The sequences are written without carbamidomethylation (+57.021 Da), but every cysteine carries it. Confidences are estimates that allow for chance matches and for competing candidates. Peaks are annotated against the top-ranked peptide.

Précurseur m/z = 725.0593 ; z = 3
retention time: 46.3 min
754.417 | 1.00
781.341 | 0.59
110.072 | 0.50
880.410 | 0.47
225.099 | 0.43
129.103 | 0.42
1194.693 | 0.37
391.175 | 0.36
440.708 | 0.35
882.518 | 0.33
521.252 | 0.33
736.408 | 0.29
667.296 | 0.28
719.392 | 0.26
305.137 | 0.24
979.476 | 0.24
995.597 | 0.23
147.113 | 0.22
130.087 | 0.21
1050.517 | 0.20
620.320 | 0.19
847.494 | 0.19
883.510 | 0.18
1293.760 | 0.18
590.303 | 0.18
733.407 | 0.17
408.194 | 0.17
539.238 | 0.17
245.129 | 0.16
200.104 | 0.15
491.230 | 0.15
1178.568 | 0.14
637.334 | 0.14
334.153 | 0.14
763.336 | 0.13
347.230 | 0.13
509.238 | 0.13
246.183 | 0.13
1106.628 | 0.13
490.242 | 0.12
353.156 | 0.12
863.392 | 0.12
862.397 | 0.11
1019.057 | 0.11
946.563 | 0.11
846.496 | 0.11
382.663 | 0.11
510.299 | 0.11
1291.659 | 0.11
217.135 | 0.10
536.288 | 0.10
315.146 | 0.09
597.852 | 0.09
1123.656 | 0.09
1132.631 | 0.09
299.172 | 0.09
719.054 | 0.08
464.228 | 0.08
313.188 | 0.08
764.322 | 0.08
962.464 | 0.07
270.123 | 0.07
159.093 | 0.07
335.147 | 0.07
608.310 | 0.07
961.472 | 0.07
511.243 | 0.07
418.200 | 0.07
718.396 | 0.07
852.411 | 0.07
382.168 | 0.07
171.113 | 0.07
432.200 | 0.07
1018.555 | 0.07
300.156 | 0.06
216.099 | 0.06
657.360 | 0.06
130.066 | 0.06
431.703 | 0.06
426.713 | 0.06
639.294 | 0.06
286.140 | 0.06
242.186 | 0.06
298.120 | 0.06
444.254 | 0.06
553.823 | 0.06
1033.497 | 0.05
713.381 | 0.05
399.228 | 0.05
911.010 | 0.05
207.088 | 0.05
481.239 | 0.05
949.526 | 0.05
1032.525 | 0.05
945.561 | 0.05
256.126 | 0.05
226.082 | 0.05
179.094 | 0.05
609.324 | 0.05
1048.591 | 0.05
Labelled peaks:
110.07 imm. H
129.10 y1-18
130.09 y1-17
147.11 y1
159.09 imm. W
171.11 int(VA)
200.10 int(AQ)
207.09 b2-18
216.10 int(SQ)
217.14 int(PF-28)
225.10 b2
242.19 int(IK)
245.13 int(PF)
246.18 y2
270.12 b4(2+)
299.17 int(VAQ)
313.19 int(NVV)
315.15 int(QW)
334.15 b5(2+)
335.15 b3-18
347.23 y3
353.16 b3
382.17 b6-18(2+)
382.66 b6-17(2+)
391.18 b6(2+)
408.19 int(PFY)
431.70 b7-18(2+)
432.20 b7-17(2+)
440.71 b7(2+)
481.24 b8-18(2+)
490.24 b8(2+)
509.24 int(PFYT)
510.30 y4
511.24 a4
536.29 int(KPFY)
539.24 b4
553.82 y9-17(2+)
597.85 y10(2+)
608.31 int(PFYTV)
637.33 b11-18(2+)
657.36 y5
667.30 b5
719.05 precursor-18(3+)
736.41 y6-18
754.42 y6
763.34 b6-18
764.32 b6-17
781.34 b6
852.41 a7
862.40 b7-18
880.41 b7
882.52 y7
911.01 y15(2+)
961.47 b8-18
979.48 b8
995.60 y8
1018.56 y17(2+)
1019.06 y17(2+)+i
1033.50 b9-17
1050.52 b9
1106.63 y9-17
1123.66 y9
1178.57 b10
1194.69 y10
1291.66 b11
1293.76 y11
ID: HSQWQNVVAQIKPFYTVK (near certain)
PTMs: none; Monoisotopic mass: 2172.1480 Da; Precursor error: +3.7 ppm; Intensity explained: 76%; Bond coverage: 17 of 17; From protein: Antizyme inhibitor 1 (AZIN1, O14977); Residues: 52-69; Precursor neutral mass: 2172.156 Da; Order taken from the database: none

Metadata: Sample species: Homo sapiens. enzyme=trypsin. How were the ions fragmented? By HCD.